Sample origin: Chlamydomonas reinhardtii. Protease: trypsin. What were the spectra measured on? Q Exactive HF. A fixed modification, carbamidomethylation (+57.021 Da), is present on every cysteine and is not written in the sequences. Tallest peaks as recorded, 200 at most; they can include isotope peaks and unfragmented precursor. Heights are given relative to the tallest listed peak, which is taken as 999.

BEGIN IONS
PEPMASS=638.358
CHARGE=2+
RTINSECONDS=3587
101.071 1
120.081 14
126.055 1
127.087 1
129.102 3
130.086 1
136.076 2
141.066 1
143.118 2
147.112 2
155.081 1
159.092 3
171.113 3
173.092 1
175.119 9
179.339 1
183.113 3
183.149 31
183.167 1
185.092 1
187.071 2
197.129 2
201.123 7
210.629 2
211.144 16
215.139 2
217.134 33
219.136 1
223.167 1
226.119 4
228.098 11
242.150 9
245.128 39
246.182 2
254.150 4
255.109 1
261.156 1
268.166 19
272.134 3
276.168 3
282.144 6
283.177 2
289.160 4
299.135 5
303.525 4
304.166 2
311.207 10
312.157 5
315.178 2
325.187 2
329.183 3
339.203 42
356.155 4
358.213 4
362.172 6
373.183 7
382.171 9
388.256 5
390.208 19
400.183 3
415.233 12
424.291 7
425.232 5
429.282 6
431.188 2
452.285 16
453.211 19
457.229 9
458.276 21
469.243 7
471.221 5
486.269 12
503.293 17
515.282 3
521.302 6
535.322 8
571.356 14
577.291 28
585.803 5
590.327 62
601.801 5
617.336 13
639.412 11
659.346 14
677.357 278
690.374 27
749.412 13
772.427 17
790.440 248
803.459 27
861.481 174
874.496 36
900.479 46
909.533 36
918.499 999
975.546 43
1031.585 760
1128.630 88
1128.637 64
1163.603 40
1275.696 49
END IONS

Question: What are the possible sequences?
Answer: {"FPLGALSSITNR": "almost certain, 99%"}

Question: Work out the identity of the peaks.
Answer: imm(F) 120.081, int. LG-CO 143.118, int. LG 171.113, y1 175.119, int. LS-H2O 183.113, int. PL-CO 183.149, int. IT-H2O 197.129, int. LS 201.123, int. PL 211.144, int. IT 215.139, a2 217.134, int. LGA 242.150, b2 245.128, int. PLG 268.166, y2-NH3 272.134, y2 289.160, int. ITN 329.183, int. PLGA 339.203, b3 358.213, y3-NH3 373.183, y3 390.208, b4 415.233, int. PLGAL 452.285, a5 458.276, b5 486.269, y4 503.293, y5 590.327, y6-H2O 659.346, y6 677.357, y7-H2O 772.427, y7 790.440, y8 861.481, y9 918.499, y10 1031.585, y11 1128.637, p 1275.696

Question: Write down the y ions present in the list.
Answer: y1, y2, y3, y4, y5, y6, y7, y8, y9, y10 and y11.

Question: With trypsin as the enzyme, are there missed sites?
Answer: The peptide contains none.